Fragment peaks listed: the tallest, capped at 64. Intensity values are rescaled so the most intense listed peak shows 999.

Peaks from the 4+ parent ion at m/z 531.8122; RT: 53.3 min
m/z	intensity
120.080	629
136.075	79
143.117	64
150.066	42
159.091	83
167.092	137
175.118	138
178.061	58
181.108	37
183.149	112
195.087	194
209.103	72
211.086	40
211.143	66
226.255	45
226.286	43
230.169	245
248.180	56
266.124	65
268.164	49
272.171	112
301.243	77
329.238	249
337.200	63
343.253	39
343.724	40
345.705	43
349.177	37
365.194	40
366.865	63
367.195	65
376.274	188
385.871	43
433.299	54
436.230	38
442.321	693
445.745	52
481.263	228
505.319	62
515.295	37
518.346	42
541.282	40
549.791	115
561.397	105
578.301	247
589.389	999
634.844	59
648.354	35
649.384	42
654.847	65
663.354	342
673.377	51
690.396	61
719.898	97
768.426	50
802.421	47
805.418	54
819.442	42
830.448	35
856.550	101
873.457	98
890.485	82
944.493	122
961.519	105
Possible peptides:
- [+229.1629]-VLFPLGLGHAAEYVRPR | 0.99
Mods: a TMT 6/10/11-plex tag on the N-terminus; Molecular formula: C97[13C]4H159N26[15N]O23; Matched intensity: 83%; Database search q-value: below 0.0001; Protein's organism: Homo sapiens; Precursor neutral mass: 2123.220 Da; Order taken from the database: Y13-R15
Peak annotations:
589.389  b3
442.321  b2
120.080  immonium F
663.354  y12++
329.238  b1
578.301  y10++
230.169  cleaved tag
481.263  y8++
195.087  internal-GH
175.118  y1
167.092  internal-GH-CO
944.493  y8-NH3
549.791  y9++
272.171  y2
183.149  internal-PL-CO
561.397  a3
961.519  y8
856.550  b6
873.457  y7-NH3
719.898  y13++
890.485  y7
136.075  immonium Y
301.243  a1
209.103  internal-HA
211.143  internal-PL
654.847  y12-NH3++
266.124  internal-GHA
366.865  y9+++
690.396  y5
634.844  y11++
445.745  y7++
673.377  y5-NH3
768.426  y14++
268.164  internal-PLG
802.421  y6-NH3
385.871  y10+++
345.705  y5++
819.442  y6
541.282  y9-NH3++
365.194  internal-GLGH
181.108  internal-HA-CO

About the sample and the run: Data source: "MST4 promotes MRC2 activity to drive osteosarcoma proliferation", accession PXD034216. This one is from Homo sapiens. Experimental condition: strain: SaOS-2; material: osteosarcoma cells; tmt mix: MST4 overexpression and empty vector control, three replicates each. Cleaved with trypsin. Data were collected with HCD fragmentation on Orbitrap Fusion.